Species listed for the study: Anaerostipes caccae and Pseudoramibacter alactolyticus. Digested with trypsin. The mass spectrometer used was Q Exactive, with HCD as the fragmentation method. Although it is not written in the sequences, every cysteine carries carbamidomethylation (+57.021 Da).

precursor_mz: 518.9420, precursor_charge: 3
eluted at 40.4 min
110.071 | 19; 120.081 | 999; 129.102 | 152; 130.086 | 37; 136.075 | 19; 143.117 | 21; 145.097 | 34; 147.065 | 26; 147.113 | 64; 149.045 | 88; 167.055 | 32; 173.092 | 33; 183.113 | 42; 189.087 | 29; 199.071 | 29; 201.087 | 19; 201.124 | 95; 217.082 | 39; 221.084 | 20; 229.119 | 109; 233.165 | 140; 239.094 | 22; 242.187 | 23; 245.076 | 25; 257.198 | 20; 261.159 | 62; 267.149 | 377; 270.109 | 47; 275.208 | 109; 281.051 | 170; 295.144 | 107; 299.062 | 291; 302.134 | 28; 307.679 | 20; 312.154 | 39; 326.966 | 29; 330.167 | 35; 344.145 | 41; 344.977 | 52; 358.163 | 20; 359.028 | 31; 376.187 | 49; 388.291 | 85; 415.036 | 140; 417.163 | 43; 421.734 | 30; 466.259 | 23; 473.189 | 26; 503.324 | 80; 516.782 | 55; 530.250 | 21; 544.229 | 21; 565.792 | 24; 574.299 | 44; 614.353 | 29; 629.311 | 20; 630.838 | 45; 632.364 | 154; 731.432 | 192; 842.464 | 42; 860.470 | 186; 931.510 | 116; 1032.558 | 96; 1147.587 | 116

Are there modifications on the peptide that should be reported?
None.

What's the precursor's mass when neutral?
Using (m/z − 1.00728) × 3, the mass is 1553.804 Da.

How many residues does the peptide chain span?
It contains 13 residues.

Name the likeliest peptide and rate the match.
FFLDTAEVEDIKK
Confidence: secure, 99%

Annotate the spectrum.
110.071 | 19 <n/a>; 120.081 | 999 <imm(F)>; 129.102 | 152 <y1-18>; 130.086 | 37 <y1-17>; 136.075 | 19 <n/a>; 143.117 | 21 <n/a>; 145.097 | 34 <TA-28 internal>; 147.065 | 26 <n/a>; 147.113 | 64 <y1>; 149.045 | 88 <n/a>; 167.055 | 32 <n/a>; 173.092 | 33 <TA internal>; 183.113 | 42 <n/a>; 189.087 | 29 <DT-28 internal>; 199.071 | 29 <DT-18 internal>; 201.087 | 19 <AE internal>; 201.124 | 95 <LD-28 internal>; 217.082 | 39 <DT internal>; 221.084 | 20 <n/a>; 229.119 | 109 <LD internal>; 233.165 | 140 <FL-28 internal>; 239.094 | 22 <n/a>; 242.187 | 23 <IK internal>; 245.076 | 25 <ED internal>; 257.198 | 20 <y2-18>; 261.159 | 62 <FL internal>; 267.149 | 377 <a2>; 270.109 | 47 <n/a>; 275.208 | 109 <y2>; 281.051 | 170 <n/a>; 295.144 | 107 <b2>; 299.062 | 291 <n/a>; 302.134 | 28 <TAE internal>; 307.679 | 20 <y5-18^2+>; 312.154 | 39 <LDT-18 internal>; 326.966 | 29 <n/a>; 330.167 | 35 <LDT internal>; 344.145 | 41 <VED internal>; 344.977 | 52 <n/a>; 358.163 | 20 <EVE internal>; 359.028 | 31 <n/a>; 376.187 | 49 <FLD internal>; 388.291 | 85 <y3>; 415.036 | 140 <n/a>; 417.163 | 43 <DTAE internal>; 421.734 | 30 <y7-18^2+>; 466.259 | 23 <y8^2+>; 473.189 | 26 <EVED internal>; 503.324 | 80 <y4>; 516.782 | 55 <y9^2+>; 530.250 | 21 <n/a>; 544.229 | 21 <n/a>; 565.792 | 24 <n/a>; 574.299 | 44 <y10^2+>; 614.353 | 29 <y5-18>; 629.311 | 20 <n/a>; 630.838 | 45 <y11^2+>; 632.364 | 154 <y5>; 731.432 | 192 <y6>; 842.464 | 42 <y7-18>; 860.470 | 186 <y7>; 931.510 | 116 <y8>; 1032.558 | 96 <y9>; 1147.587 | 116 <y10>

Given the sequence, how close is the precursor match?
Referenced to the computed m/z of 518.9399, the error is +4.1 ppm.